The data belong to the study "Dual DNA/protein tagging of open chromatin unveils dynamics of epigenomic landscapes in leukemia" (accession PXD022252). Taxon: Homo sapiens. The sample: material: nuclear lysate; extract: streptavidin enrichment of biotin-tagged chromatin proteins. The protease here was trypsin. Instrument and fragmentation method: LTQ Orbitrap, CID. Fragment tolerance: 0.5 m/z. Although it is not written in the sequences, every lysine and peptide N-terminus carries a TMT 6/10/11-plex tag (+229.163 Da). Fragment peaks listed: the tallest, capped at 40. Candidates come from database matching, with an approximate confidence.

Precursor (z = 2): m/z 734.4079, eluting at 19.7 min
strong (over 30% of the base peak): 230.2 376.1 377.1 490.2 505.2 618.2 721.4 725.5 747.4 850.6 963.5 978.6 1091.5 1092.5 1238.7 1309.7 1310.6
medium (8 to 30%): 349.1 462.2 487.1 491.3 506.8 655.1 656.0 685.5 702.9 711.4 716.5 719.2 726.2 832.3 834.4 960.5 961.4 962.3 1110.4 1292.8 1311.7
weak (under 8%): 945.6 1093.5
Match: FIQESEEK - 0.99
PTMs: only the fixed ones | Molecular formula: C60[13C]8H108N12[15N]2O21 | Error: -0.7 ppm | Bond coverage: 7 of 7 | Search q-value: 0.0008 | Protein: Zinc finger protein Rlf (RLF, Q13129) | Taxon: Homo sapiens | Observed mass: 1466.801 Da | Stretches of unproven order: none
Annotation: 349.1 (a1+); 376.1 (y1+); 377.1 (b1+); 462.2 (a2+); 487.1 (y2-H2O+); 490.2 (b2+); 491.3 (b2+ iso1); 505.2 (y2+); 618.2 (b3+); 721.4 (y4+); 725.5 (precursor-H2O++); 726.2 (precursor-NH3++); 747.4 (b4+); 832.3 (y5-H2O+); 834.4 (b5+); 850.6 (y5+); 945.6 (b6-H2O+); 960.5 (y6-H2O+); 961.4 (y6-NH3+); 962.3 (y6-NH3+ iso1); 963.5 (b6+); 978.6 (y6+); 1091.5 (y7+)